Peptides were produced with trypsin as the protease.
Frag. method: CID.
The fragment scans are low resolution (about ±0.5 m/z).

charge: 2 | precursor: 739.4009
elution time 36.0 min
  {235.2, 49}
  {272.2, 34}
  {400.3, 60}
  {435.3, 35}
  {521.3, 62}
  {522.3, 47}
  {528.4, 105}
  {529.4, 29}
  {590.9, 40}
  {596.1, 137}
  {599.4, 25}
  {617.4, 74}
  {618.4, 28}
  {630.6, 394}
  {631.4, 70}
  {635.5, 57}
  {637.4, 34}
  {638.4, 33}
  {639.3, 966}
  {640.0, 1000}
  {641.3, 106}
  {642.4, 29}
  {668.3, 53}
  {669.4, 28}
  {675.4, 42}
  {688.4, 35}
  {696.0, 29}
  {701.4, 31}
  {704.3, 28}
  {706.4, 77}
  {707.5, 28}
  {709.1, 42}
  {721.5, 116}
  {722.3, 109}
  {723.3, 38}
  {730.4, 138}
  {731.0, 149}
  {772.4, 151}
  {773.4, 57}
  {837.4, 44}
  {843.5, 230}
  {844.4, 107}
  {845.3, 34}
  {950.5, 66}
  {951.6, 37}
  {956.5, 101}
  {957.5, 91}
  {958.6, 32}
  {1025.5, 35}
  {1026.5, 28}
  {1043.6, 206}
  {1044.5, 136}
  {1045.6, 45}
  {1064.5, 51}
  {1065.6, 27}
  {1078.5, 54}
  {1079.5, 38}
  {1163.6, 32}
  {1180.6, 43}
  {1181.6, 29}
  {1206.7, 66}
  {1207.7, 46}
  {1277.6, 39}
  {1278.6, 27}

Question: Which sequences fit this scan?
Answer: SLPHSLAMIQQPR
Confidence: firm

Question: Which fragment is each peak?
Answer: 272.2 -> y2 +PR | 400.3 -> y3 +Q | 528.4 -> y4 +Q | 641.3 -> y5 +I | 772.4 -> y6 +M | 843.5 -> y7 +A | 956.5 -> y8 +L | 1043.6 -> y9 +S | 1180.6 -> y10 +H | 590.9 -> y10 2+ | 1277.6 -> y11 +P | 639.3 -> y11 2+ | 696.0 -> y12 2+ +L | 435.3 -> b4 | 635.5 -> b6 +SL | 706.4 -> b7 +A | 837.4 -> b8 +M | 950.5 -> b9 +I | 1078.5 -> b10 +Q | 1206.7 -> b11 +Q | 1025.5 -> y9-H2O | 1163.6 -> y10-NH3 | 630.6 -> y11-H2O 2+ | 617.4 -> b6-H2O | 688.4 -> b7-H2O | 730.4 -> parent-H2O 2+ | 529.4 -> y4 isotope | 618.4 -> b6-H2O isotope | 642.4 -> y5 isotope | 707.5 -> b7 isotope | 773.4 -> y6 isotope | 844.4 -> y7 isotope | 951.6 -> b9 isotope | 1044.5 -> y9 isotope | 1079.5 -> b10 isotope | 1181.6 -> y10 isotope | 1207.7 -> b11 isotope | 1278.6 -> y11 isotope

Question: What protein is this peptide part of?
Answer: ATP-dependent Clp protease proteolytic subunit (CHLRE_07g331500v5, A8IH07), residues 155 to 167.

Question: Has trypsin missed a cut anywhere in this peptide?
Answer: No missed sites.

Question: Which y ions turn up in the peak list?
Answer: y2, y3, y4, y5, y6, y7, y8, y9, y10, y11 and y12.